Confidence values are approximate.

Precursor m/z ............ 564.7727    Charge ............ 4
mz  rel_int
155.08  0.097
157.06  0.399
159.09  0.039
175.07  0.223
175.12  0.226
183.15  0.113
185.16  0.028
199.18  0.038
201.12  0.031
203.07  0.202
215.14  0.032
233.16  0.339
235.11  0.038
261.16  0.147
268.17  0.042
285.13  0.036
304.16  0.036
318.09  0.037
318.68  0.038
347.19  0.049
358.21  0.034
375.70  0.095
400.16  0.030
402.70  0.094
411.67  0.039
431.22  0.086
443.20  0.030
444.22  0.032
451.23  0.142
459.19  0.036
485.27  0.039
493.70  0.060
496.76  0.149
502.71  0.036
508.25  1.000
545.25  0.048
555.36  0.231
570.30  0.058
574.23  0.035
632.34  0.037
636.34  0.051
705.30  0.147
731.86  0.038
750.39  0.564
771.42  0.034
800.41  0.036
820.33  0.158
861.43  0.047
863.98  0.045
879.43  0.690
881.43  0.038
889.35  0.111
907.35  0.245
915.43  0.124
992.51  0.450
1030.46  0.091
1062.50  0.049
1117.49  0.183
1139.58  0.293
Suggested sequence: SDDFHTFGPIFLEK[+114.0429]GFER [confident]
Mods: a diglycine remnant of ubiquitin on K14; Elemental formula: C104H146N26O31; Calculated mass: 2255.0647 Da; Error: -1.3 ppm; Explained intensity: 73%; Bond coverage: 12 of 17; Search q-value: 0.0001; Observed mass: 2255.062 Da
Fragment annotation: y1 = 175.12, y2 = 304.16, y3 = 451.23, y4 = 508.25, y5 = 750.39, y5^2+ = 375.70, y6 = 879.43, y7 = 992.51, y7^2+ = 496.76, y8 = 1139.58, y8^2+ = 570.30, b2 = 203.07, b3 = 318.09, b8 = 907.35, b9^2+ = 502.71, b10 = 1117.49, y6-18 = 861.43, y6-18^2+ = 431.22, b8-18 = 889.35, b9-18^2+ = 493.70, a2 = 175.07, int GP = 155.08, int IF-28 = 233.16, int IF = 261.16, int GPI = 268.17, int FH = 285.13, int PIF = 358.21, int DFH = 400.16, int HTFG = 443.20, int LEK[+114.0429] = 485.27, int FLEK[+114.0429] = 632.34

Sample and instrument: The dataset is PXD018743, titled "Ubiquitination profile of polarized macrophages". Source organism: Mus musculus. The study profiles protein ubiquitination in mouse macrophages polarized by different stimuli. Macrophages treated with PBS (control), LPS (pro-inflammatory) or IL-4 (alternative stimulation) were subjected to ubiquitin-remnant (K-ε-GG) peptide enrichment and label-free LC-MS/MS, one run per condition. Experimental condition: material: macrophages; treatment: vehicle (PBS); extract: K-ε-GG ubiquitin remnant peptide enrichment. Proteolysis was carried out with trypsin. Run on Q Exactive, fragmented with HCD.